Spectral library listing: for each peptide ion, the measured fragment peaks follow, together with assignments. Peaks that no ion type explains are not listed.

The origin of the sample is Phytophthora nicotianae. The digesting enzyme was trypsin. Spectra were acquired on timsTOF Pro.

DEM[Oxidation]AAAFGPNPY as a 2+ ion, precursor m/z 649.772
269.1240 : 9% "int GPN"; 279.1340 : 73% "y2"; 374.1030 : 6% "b3-H2O"; 392.1130 : 24% "b3"
416.1940 : 12% "int FGPN"; 445.1410 : 5% "b4-H2O"; 463.1510 : 43% "b4"; 473.2040 : 6% "y4-NH3"
490.2270 : 23% "y4"; 506.1930 : 8% "a5"; 516.1780 : 15% "b5-H2O"; 534.1870 : 67% "b5"
541.2260 : 19% "b6-CH4SO"; 547.2520 : 60% "y5"; 577.2310 : 11% "a6"; 587.2140 : 12% "b6-H2O"
605.2250 : 100% "b6"; 688.2970 : 14% "b7-CH4SO"; 694.3180 : 62% "y6"; 724.2940 : 15% "a7"
734.2800 : 11% "b7-H2O"; 748.3360 : 6% "y7-NH3"; 752.2900 : 88% "b7"; 765.3570 : 55% "y7"
791.3010 : 7% "b8-H2O"; 809.3150 : 56% "b8"; 819.3740 : 14% "y8-NH3"; 836.3980 : 22% "y8"
890.4050 : 5% "y9-NH3"; 907.4320 : 9% "y9"; 956.4110 : 12% "b10-CH4SO"; 1003.3910 : 9% "b10-NH3"
1020.4090 : 54% "b10"; 1037.4440 : 21% "y10-NH3"
Probability: 0.99

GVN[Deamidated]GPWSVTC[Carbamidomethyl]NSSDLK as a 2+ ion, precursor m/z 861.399
612.2770 : 2% "b6"; 663.3300 : 2% "y6"; 725.8410 : 2% "y13^2"; 798.3870 : 1% "b8"
823.3570 : 3% "y7"; 899.4220 : 1% "b9"; 924.4120 : 9% "y8"; 1023.4820 : 5% "y9"
1110.5090 : 4% "y10"; 1393.6550 : 11% "y12"; 1547.6680 : 2% "y14-H2O"; 1565.7159 : 17% "y14"
1721.7880 : 100% "precursor"
Probability: 0.98

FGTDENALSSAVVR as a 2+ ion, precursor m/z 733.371
531.3280 : 8% "y5"; 550.2140 : 3% "b5"; 618.3550 : 11% "y6"; 631.3160 : 4% "y12^2"
718.2650 : 5% "b7-NH3"; 724.3660 : 4% "precursor-H2O^2"; 731.4430 : 15% "y7"; 848.3660 : 5% "b8"
916.5330 : 4% "y9"; 1045.5820 : 5% "y10"; 1160.5730 : 3% "y11"; 1291.6180 : 4% "b13"
1465.7290 : 100% "precursor"
Probability: 0.99